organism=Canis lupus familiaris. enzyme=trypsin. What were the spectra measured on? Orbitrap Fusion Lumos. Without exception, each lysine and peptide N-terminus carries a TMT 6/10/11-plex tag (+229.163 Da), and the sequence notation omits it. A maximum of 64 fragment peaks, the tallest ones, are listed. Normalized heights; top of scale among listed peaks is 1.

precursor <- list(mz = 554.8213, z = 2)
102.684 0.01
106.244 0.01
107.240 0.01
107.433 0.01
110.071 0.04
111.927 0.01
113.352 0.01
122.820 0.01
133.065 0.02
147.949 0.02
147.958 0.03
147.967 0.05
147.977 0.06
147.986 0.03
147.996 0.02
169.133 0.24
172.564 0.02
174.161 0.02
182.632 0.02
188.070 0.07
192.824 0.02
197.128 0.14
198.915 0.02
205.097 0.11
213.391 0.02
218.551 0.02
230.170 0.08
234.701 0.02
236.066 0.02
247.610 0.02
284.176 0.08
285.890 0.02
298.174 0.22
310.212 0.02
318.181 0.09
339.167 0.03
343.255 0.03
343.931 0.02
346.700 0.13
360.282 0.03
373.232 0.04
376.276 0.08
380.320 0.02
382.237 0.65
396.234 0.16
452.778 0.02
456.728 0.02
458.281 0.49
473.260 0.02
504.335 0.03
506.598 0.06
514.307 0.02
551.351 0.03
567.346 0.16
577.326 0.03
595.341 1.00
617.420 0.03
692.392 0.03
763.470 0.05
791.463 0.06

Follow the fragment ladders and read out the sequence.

Neutral mass 1107.628 Da (precursor m/z 554.8213, 2+).

Beginning at water plus a proton (19.018), read the y ions from the C-terminus:
y1 205.097: +186.079 = W
y2 318.181: +113.084 = L/I
y4 514.307: +196.126 = a gap consistent with P + V
Mass difference, last y ion to MH+: 594.33 = residues not identified by this step

b ladder from the N-terminus, baseline proton = 1.007:
b1 343.255: +342.248 = L/I with the terminal +229.16
b2 458.281: +115.026 = D
b3 595.341: +137.060 = H
b4 692.392: +97.051 = P
b5 791.463: +99.071 = V
The last b ion falls 299.16 short of MH+ minus water, which corresponds to a gap consistent with L/I + W

The peptide matched here is LDHPVLW; its mass is calculated as 1107.628 Da. The steps do not tell L from I, so the letters chosen there are not shown by the ladders.

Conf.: 99%
Matched peaks: 110.071 (H immonium); 169.133 (internal PV-CO); 197.128 (internal PV); 205.097 (y1); 230.170 (whole tag); 310.212 (internal PVL); 318.181 (y2); 343.255 (b1); 346.700 (b4++); 396.234 (b5++); 452.778 (b6++); 458.281 (b2); 514.307 (y4); 567.346 (a3); 577.326 (b3-H2O); 595.341 (b3); 692.392 (b4); 763.470 (a5); 791.463 (b5)